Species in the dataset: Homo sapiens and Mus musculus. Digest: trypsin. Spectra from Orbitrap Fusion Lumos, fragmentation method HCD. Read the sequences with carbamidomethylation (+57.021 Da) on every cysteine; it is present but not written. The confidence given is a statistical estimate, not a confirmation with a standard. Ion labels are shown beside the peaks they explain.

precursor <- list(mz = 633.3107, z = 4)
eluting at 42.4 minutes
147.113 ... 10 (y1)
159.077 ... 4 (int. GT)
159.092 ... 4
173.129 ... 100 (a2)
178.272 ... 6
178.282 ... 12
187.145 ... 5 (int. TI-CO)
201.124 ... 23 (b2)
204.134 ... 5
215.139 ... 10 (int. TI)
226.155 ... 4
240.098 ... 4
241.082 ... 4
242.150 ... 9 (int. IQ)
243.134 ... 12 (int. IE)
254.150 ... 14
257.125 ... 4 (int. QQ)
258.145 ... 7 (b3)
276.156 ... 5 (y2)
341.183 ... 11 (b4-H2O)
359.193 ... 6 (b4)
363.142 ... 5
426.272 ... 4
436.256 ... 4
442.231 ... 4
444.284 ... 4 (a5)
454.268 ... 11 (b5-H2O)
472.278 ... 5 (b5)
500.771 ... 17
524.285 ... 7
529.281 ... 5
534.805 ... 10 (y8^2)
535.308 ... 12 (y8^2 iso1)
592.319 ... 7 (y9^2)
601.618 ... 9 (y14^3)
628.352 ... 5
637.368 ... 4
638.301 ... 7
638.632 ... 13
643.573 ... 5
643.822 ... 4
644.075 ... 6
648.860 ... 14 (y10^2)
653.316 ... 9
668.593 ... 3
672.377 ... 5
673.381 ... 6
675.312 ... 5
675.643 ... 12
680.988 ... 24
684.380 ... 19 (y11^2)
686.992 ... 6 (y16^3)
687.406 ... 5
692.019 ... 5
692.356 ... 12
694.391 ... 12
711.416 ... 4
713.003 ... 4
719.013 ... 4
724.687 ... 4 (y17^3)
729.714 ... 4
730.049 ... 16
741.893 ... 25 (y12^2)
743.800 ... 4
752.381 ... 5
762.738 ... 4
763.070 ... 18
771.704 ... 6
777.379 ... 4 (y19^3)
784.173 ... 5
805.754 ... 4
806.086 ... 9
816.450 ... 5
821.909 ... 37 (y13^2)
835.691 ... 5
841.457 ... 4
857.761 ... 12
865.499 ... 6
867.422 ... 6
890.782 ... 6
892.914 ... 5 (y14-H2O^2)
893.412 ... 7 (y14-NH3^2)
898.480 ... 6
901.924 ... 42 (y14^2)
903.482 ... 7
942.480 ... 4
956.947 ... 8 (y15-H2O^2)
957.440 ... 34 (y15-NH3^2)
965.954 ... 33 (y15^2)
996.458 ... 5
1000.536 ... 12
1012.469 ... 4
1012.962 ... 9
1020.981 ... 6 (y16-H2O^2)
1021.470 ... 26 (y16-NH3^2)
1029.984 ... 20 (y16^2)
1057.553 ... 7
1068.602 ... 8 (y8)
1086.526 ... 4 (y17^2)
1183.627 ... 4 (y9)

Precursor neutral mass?
2529.214 Da, which is the difference m/z − 1.00728 multiplied by 4.

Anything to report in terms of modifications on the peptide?
Nope.

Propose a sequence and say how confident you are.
{"SLGTIQQCCDAIDHLCRIIEK": "secure"}
Further peaks fit a co-eluting peptide: SHTVVIGFGPSELQELGK (3+), giving y2 204.13, b5 524.29, b6 637.37, y6 687.41, b7 694.39, y7 816.45, b8 841.46, b9 898.48, y8 903.48, y9 1000.54, y10 1057.55